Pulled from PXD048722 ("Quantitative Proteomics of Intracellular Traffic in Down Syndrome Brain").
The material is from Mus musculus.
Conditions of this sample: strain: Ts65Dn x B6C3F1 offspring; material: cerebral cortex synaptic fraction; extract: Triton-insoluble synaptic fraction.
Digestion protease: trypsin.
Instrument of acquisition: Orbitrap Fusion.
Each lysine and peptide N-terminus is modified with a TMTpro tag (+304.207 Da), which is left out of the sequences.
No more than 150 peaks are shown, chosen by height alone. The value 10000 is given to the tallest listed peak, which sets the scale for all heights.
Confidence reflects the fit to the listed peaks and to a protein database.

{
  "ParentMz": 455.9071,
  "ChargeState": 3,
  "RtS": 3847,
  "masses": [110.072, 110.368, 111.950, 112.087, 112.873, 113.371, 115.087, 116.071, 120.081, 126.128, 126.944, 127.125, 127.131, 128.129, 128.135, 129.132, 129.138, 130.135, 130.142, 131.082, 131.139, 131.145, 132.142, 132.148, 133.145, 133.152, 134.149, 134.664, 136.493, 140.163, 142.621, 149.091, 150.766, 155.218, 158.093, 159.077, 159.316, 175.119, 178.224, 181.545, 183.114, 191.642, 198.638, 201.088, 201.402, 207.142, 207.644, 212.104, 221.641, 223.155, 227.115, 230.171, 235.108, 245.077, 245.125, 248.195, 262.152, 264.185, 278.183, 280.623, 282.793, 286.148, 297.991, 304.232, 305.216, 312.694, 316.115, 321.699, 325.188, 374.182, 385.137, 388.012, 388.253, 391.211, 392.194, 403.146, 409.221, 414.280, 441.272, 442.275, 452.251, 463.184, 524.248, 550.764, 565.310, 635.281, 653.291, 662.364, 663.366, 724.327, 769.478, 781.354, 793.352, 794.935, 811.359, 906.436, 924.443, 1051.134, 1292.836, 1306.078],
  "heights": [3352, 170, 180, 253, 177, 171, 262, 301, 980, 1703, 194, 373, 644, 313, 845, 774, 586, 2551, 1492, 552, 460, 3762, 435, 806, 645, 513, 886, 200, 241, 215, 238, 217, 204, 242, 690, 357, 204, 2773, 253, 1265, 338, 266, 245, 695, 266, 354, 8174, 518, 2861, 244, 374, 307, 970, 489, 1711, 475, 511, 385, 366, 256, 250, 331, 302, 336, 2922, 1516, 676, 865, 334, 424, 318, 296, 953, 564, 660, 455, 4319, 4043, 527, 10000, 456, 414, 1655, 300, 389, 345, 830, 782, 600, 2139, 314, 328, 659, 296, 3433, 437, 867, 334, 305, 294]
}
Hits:
1. HLSAEDFSR: almost certain, 99%
Modifications: only the fixed ones; Elemental formula: C53[13C]7H93N15[15N]2O19; Monoisotopic mass: 1364.7009 Da; Precursor mass error: -1.1 ppm; Share of listed intensity explained: 73%; Bond coverage: 8 of 8; Protein: Dematin (Dmtn, Q9WV69); Position in protein: 370-378; Species: Mus musculus; Precursor neutral mass: 1364.699 Da; Order not shown by the fragments: none
Assignments: y1 = 175.119; y2 = 262.152; y3 = 409.221; y4 = 524.248; y5 = 653.291; y6 = 724.327; y7 = 811.359; y8 = 924.443; b1 = 442.275; b1^2 = 221.641; b2^2 = 278.183; b3^2 = 321.699; y1-NH3 = 158.093; y2-NH3 = 245.125; y3-H2O = 391.211; y3-NH3 = 392.194; y5-H2O = 635.281; y7-H2O = 793.352; y8-H2O = 906.436; b3-H2O^2 = 312.694; a1 = 414.280; internal-SA-CO = 131.082; internal-SA = 159.077; internal-AE = 201.088; internal-FS = 235.108; internal-ED = 245.077; internal-AED = 316.115; internal-SAED = 403.146; internal-AEDF = 463.184; Imm-H = 110.072; Imm-R-NH3 = 112.087; Imm-F = 120.081; cleaved tag = 305.216; reporter = 126.128; reporter = 127.125; reporter = 127.131; reporter = 128.129; reporter = 128.135; reporter = 129.132; reporter = 129.138; reporter = 130.135; reporter = 130.142; reporter = 131.139; reporter = 131.145; reporter = 132.142; reporter = 132.148; reporter = 133.145; reporter = 133.152; reporter = 134.149